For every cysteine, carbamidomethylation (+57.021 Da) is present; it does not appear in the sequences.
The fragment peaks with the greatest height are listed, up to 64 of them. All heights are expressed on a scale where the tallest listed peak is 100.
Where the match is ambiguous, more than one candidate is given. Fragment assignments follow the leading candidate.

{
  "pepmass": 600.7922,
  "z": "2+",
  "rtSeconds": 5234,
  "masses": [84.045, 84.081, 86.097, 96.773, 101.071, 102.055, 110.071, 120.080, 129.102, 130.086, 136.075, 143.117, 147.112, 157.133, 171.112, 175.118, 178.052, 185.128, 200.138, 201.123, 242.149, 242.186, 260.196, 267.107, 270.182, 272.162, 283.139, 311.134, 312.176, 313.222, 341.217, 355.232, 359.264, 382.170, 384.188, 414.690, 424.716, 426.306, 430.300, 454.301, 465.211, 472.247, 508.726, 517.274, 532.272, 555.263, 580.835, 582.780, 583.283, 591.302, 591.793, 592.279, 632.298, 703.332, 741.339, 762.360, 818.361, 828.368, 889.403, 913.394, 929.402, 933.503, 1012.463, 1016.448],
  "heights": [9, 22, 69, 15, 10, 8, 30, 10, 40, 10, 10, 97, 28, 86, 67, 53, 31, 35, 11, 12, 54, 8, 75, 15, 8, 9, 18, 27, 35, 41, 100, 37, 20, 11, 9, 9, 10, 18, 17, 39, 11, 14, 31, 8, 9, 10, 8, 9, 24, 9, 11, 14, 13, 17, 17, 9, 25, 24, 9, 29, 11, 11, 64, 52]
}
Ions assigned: y1 175.118 | y2 312.176 | y4 555.263 | y5 741.339 | y6 828.368 | y6++ 414.690 | y7++ 465.211 | y8 1016.448 | y8++ 508.726 | b2 185.128 | b3 272.162 | b8 889.403 | a2 157.133 | p-H2O++ 591.793 | p-NH3++ 592.279 | imm. Q-NH3 84.045 | imm. L/I 86.097 | imm. Q 101.071 | imm. H 110.071
Assignment: AISTSWQDHR
Estimated probability: 99%
Mods: none | Mass error: +1.3 ppm | Share of listed intensity explained: 32% | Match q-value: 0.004 | Observed mass: 1199.570 Da

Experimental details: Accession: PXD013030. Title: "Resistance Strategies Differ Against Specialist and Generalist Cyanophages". Experimental condition: organism: Synechococcus; treatment: cyanophage infection. Digestion protease: trypsin. Instrument used: Q Exactive. Fragmentation used: HCD.